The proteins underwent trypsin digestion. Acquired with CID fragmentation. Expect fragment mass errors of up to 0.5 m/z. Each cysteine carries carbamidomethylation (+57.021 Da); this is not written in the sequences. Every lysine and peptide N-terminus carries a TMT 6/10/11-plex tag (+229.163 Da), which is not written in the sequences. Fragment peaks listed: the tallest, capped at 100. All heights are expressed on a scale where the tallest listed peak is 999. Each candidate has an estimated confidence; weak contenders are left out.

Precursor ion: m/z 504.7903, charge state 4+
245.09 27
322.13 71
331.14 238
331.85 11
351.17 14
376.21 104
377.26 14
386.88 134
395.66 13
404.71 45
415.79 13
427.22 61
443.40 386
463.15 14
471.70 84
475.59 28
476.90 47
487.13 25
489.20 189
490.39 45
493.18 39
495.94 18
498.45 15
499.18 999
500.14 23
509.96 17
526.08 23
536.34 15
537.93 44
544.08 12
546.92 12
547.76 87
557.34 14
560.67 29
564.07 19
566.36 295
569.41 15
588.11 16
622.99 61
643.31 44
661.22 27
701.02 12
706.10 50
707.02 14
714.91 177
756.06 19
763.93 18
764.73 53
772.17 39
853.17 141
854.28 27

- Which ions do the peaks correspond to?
  m/z 376.21: y1
m/z 489.20: y2
m/z 245.09: y2 2+
m/z 537.93: y7 2+
m/z 566.36: y8 2+
m/z 622.99: y9 2+
m/z 772.17: b6
m/z 386.88: b6 2+
m/z 443.40: b7 2+
m/z 471.70: b8 2+
m/z 714.91: y11 2+ or b12 2+
m/z 377.26: y1 13C
m/z 490.39: y2 13C

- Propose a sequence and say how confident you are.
  * ASAELALGENNEVLK (0.99)

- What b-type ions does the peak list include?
  b6, b7 and b8.

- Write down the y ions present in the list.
  y1, y2, y7, y8 and y9.

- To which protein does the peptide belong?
  Aspartate aminotransferase, mitochondrial (Got2, P05202), residues 108 to 122.